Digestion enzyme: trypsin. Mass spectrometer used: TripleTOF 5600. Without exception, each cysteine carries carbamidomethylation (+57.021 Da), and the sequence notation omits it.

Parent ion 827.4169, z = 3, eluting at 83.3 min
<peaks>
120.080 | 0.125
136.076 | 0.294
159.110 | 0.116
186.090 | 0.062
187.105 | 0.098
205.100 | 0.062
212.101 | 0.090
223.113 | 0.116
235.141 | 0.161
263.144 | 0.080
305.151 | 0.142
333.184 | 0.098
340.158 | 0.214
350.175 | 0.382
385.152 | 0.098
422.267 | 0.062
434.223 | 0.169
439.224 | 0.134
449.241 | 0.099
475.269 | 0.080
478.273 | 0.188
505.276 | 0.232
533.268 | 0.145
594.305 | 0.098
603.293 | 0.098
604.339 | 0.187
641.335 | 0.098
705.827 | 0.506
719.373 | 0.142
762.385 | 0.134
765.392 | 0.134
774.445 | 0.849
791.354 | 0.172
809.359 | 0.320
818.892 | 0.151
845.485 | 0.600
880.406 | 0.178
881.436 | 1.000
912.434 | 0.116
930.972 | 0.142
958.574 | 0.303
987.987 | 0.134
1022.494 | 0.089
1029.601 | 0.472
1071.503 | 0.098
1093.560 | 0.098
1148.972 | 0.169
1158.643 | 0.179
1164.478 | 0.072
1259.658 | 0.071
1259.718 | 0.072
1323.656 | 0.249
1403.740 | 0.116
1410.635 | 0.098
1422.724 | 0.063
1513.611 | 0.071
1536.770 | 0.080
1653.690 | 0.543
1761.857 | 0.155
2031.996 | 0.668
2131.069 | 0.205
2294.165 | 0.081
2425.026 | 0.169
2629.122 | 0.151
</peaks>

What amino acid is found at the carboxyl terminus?
Lysine [K].

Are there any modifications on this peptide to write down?
No modification to report.

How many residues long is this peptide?
The peptide has 22 residues.

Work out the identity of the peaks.
333.18  y5(2+)
1093.56  y9
1323.66  y11
1422.72  y12
1536.77  y13
1761.86  y15
881.44  y15(2+)
930.97  y16(2+)
987.99  y17(2+)
2032.00  y18
2131.07  y19
2294.17  y20
187.11  b2
350.18  b3
449.24  b4
719.37  b7
603.29  y10-NH3(2+)
159.11  a2
120.08  immonium F
136.08  immonium Y

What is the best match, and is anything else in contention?
SVYVGNVPQNVTEADLENEFKK [99%]

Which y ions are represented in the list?
y5, y9, y11, y12, y13, y15, y16, y17, y18, y19 and y20.

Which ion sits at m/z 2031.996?
m/z 2031.996, ion y18, the last 18 residues (GNVPQNVTEADLENEFKK), charge 1+.